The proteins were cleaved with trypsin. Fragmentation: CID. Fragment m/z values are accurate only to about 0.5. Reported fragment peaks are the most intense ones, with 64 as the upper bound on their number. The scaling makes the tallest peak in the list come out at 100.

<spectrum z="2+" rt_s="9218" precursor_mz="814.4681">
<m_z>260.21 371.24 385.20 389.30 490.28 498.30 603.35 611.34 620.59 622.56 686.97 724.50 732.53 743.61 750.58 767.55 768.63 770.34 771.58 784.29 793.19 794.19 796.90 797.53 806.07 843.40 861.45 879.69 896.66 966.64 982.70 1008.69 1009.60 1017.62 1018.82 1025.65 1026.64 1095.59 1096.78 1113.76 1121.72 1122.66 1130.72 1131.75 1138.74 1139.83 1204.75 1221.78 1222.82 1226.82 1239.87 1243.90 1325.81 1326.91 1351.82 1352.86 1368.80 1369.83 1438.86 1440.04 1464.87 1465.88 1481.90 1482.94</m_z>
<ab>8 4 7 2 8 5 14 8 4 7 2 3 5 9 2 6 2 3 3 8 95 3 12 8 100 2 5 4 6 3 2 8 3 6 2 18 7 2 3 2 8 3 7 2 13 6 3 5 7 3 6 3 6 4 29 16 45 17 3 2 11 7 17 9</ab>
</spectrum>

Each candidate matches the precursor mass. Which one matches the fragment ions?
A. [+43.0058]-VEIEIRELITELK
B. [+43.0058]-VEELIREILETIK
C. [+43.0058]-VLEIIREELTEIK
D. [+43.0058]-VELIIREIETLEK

(C)
Matched b and y ions per candidate: 14 for A, 8 for B, 23 for C and 20 for D.

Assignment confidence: 90%
Explained peaks: {"260.21": "y2", "371.24": "y3-18", "385.20": "b3", "389.30": "y3", "490.28": "y4", "498.30": "b4", "603.35": "y5", "611.34": "b5", "622.56": "y10^2+", "686.97": "y11^2+", "732.53": "y6", "743.61": "y12^2+", "750.58": "b6-17", "767.55": "b6", "768.63": "b6 isotope", "861.45": "y7", "879.69": "b7-17", "896.66": "b7", "1008.69": "b8-17", "1009.60": "b8-17 isotope", "1017.62": "y8", "1025.65": "b8", "1026.64": "b8 isotope", "1113.76": "y9-17", "1121.72": "b9-17", "1122.66": "b9-17 isotope", "1130.72": "y9", "1131.75": "y9 isotope", "1138.74": "b9", "1139.83": "b9 isotope", "1221.78": "b10-18", "1222.82": "b10-17", "1226.82": "y10-17", "1239.87": "b10", "1243.90": "y10", "1351.82": "b11-17", "1352.86": "b11-17 isotope", "1368.80": "b11", "1369.83": "b11 isotope", "1464.87": "b12-17", "1465.88": "b12-17 isotope", "1481.90": "b12", "1482.94": "b12 isotope"}